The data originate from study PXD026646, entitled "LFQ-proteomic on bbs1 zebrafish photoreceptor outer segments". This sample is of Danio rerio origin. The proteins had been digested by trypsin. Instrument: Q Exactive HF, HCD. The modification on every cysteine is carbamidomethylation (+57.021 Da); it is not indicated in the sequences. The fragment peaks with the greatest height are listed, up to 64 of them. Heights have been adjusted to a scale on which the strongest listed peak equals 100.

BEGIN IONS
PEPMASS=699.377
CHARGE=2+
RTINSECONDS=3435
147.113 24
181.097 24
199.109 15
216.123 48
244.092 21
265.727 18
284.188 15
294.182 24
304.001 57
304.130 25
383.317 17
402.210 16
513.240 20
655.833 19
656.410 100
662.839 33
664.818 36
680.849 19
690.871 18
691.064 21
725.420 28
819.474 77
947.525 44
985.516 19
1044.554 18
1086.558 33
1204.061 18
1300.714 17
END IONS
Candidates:
1. PTLTEMHNTLLK [99%]
Elemental formula: C61H104N16O19S
Matched intensity: 27%
Bonds covered: 7 of 11
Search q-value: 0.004
Protein: Arrestin 3a, retinal (X-arrestin) isoform X1 (arr3a, A0AC58GJK7)
Location: 160-171
Taxon: Danio rerio
Measured neutral mass: 1396.739 Da
Order not shown by the fragments: E5-M6, H7-T9
Assigned peaks:
y1 +K	147.11
y6	725.42
y8 +EM	985.52
y9 +T	1086.56
y11 +TL	1300.71
b2 +PT	199.11
b9++	513.24
b2-H2O	181.10
b3-H2O	294.18
precursor-NH3++	690.87